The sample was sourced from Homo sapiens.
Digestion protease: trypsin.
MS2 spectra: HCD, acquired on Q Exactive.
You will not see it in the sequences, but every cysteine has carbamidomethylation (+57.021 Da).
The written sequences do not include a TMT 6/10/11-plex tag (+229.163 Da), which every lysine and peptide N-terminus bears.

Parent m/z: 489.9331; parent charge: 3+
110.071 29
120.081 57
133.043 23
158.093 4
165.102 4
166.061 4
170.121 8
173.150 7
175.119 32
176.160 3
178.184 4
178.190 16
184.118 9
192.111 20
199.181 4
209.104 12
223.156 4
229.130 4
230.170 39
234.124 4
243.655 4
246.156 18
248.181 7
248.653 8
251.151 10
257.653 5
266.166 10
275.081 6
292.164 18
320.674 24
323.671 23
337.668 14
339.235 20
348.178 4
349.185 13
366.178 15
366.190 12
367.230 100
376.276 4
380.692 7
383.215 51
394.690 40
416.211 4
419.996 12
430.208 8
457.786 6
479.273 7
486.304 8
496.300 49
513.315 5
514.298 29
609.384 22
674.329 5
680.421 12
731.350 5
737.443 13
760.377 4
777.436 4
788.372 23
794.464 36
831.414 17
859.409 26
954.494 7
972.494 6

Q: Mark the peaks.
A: y1 (175.119); y2 (246.156); y3 (383.215); y3++ (192.111); y4 (496.300); y4++ (248.653); y5 (609.384); y6 (680.421); y7 (737.443); y8 (794.464); y9 (954.494); b1 (367.230); b1++ (184.118); b2 (514.298); b2++ (257.653); b3 (674.329); b3++ (337.668); b4 (731.350); b4++ (366.178); b5 (788.372); b5++ (394.690); b6 (859.409); b6++ (430.208); b7 (972.494); y1-NH3 (158.093); y2-NH3 (229.130); y3-NH3 (366.190); y4-NH3 (479.273); y8-NH3 (777.436); a1 (339.235); a2 (486.304); a5 (760.377); a6 (831.414); int HA (209.104); int IH-CO (223.156); int IH (251.151); int CGG (275.081); imm. H (110.071); imm. F (120.081); imm. C(cam) (133.043); intact tag (230.170)

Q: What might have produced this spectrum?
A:
#1 HFCGGALIHAR - 99%

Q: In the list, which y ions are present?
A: y1, y2, y3, y4, y5, y6, y7, y8 and y9.

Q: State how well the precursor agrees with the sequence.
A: The theoretical value, m/z 489.9329, yields a relative error of +0.5 ppm.

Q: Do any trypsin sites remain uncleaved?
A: Missed sites: 0.

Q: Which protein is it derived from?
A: Azurocidin (AZU1, P20160), residues 50 to 60.